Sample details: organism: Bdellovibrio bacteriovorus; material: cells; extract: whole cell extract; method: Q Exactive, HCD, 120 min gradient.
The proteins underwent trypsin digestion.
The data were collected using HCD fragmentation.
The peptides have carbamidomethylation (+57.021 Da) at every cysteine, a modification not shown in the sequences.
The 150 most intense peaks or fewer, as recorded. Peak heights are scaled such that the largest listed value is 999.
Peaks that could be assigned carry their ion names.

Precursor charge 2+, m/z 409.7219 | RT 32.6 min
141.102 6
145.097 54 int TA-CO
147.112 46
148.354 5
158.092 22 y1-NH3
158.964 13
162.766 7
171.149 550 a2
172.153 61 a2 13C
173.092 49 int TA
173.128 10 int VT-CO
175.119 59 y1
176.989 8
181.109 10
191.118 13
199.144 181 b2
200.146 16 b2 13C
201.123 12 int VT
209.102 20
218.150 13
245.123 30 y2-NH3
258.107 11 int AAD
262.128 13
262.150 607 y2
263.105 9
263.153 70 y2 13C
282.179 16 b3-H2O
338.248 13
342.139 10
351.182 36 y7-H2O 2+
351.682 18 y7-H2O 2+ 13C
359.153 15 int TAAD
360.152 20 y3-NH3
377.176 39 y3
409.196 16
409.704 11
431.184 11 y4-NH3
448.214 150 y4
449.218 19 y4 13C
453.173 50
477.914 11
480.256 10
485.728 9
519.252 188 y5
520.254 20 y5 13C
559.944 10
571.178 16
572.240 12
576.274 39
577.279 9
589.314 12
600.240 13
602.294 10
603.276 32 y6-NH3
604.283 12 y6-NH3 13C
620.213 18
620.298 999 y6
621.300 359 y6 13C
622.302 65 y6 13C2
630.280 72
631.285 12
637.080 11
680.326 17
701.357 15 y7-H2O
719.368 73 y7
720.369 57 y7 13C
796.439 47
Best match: VVTAADSR [0.99]
Error: -0.2 ppm; Bonds covered: 7 of 7; Residues the ladder does not order: none